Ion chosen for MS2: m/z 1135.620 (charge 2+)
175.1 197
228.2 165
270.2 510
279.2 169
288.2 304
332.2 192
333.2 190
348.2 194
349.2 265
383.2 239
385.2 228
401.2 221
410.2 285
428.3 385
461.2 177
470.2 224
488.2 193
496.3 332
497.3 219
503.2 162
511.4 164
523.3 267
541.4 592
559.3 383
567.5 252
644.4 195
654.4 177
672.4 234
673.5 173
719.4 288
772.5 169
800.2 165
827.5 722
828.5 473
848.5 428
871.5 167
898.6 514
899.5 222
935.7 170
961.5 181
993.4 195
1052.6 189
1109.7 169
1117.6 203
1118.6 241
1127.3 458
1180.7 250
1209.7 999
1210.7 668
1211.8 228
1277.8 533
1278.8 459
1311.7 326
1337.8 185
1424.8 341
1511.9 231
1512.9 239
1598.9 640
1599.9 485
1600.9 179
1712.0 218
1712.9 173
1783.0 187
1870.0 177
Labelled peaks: b2 (175.1), b3-H2O (270.2), b3 (288.2), y3-NH3 (332.2), y3 (349.2), b4-H2O (383.2), b4 (401.2), b5-H2O (470.2), b5 (488.2), y4 (496.3), b6-H2O (541.4), b6 (559.3), y5 (567.5), a7 (644.4), b7-H2O (654.4), b7 (672.4), y15²⁺ (800.2), y7 (827.5), y7+i (828.5), y8 (898.6), y8+i (899.5), y18²⁺ (935.7), y11 (1209.7), y11+i (1210.7), y12 (1337.8), y13 (1424.8), y14 (1511.9), a16 (1512.9), y15 (1598.9), y15+i (1599.9), y16 (1712.0), y16+i (1712.9), y17 (1783.0), y18 (1870.0)
Potential peptides:
1. SSILSAISSSKPTIAPYAFTTK, 99%
Monoisotopic mass: 2269.2206 Da
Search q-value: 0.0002
Protein's organism: Trypanosoma brucei
Measured neutral mass: 2269.225 Da
Stretches of unproven order: P12-I14, P16-Y17, T20-K22

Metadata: Sample species: Trypanosoma brucei. Recorded for this sample: strain: procyclic form 29-13; material: mitochondrial extract; extract: streptavidin pulldown of biotinylated proteins; genotype: RESC6-TurboID, RESC14 RNAi. Enzyme used for proteolysis: trypsin. The instrument was Orbitrap Fusion Lumos, and the fragmentation method was HCD. Fragments were measured at unit resolution, so match them within 0.5 m/z.